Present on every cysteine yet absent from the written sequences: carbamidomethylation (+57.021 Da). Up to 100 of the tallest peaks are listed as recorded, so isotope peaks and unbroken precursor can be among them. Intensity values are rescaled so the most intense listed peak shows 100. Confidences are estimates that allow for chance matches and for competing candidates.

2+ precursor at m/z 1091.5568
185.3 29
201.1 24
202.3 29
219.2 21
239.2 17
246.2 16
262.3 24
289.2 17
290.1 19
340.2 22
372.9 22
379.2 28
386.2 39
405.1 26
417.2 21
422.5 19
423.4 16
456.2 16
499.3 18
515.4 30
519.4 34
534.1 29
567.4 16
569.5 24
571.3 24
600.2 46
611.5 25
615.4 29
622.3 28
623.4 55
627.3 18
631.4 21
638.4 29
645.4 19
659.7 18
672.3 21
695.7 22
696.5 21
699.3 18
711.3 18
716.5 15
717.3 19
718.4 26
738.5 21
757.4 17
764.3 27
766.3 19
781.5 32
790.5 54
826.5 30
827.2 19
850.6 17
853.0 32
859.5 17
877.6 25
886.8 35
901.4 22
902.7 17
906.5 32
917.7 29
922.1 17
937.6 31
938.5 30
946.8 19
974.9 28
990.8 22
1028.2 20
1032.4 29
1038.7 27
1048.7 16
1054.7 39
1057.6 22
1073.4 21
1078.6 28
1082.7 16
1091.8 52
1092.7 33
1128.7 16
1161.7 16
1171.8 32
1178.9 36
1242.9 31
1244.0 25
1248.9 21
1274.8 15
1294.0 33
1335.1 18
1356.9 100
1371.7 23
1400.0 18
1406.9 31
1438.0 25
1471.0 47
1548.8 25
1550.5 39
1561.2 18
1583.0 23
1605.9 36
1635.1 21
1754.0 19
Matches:
* VLSGQDLLNAAYSLDGAM[+15.9949]TVK (90%)
Formula: C94H156N24O33S
Theoretical neutral mass: 2181.0987 Da
Mass error: +0.1 ppm
Explained intensity: 16%
Backbone bonds with an ion: 7 of 20
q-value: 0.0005
Protein match: Endonuclease MutS2 (mutS2, Q9RSZ3)
Organism: Deinococcus radiodurans
Order not fixed by the main ion series: V1-D6, A11-Y12, L14-T19, V20-K21
Peak labels: y2 +VK = 246.2, y8 = 850.6, y9 +S = 937.6, y11 +AY = 1171.8, y12 +A = 1242.9, y13 +N = 1356.9, y15 +LL = 1583.0, b6 = 600.2, b8 +LL = 826.5, a2 = 185.3, y12++ or y6 = 622.3, y12 13C = 1244.0

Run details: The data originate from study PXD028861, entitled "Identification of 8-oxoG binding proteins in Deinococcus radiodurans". Sample organism: Deinococcus radiodurans R1 = ATCC 13939 = DSM 20539. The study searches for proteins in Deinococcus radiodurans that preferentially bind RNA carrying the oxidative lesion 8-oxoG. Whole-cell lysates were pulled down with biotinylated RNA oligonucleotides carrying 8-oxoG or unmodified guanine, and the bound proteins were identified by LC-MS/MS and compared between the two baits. Sample conditions: strain: R1 (ATCC 13939); material: whole-cell lysate; genotype: wild type; treatment: 8-oxoG-modified RNA bait; medium: TGY; time: harvested at OD600 0.8; extract: RNA affinity pull-down eluate. The enzyme used for digestion was trypsin. How were the ions fragmented? By HCD. Fragments were measured at unit resolution, so match them within 0.5 m/z.